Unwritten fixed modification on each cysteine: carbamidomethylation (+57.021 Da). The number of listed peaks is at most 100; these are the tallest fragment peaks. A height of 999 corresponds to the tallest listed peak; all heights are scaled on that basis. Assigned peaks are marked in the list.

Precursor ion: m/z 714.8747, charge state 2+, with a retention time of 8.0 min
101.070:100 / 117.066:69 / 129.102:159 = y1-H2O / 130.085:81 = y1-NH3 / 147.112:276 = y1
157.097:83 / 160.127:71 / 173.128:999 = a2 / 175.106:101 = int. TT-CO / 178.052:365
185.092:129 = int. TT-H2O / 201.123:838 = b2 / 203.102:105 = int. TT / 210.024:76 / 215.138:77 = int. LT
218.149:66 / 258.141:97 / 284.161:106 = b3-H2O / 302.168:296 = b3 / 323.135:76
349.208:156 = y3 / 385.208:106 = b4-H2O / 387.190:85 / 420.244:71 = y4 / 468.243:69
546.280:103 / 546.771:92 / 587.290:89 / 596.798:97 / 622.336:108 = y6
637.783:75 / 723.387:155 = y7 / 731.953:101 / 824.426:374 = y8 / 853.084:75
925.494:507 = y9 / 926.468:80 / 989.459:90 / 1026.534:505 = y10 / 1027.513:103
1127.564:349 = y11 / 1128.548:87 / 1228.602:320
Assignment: SLTTTTTTTTATTK [firm, 99%]
Theoretical neutral mass: 1427.7355 Da
Bonds covered: 10 of 13
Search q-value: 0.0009
Taxon: Dictyostelium discoideum
Observed mass: 1427.735 Da
Order not fixed by the main ion series: S1-L2

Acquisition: Organisms in this study: Dictyostelium discoideum and Salmonella enterica subsp. enterica serovar Typhimurium str. 14028S. Experimental condition: fraction: gel slice 4. Proteins were cut into peptides with trypsin. Tandem mass spectra were obtained on Q Exactive by means of HCD fragmentation.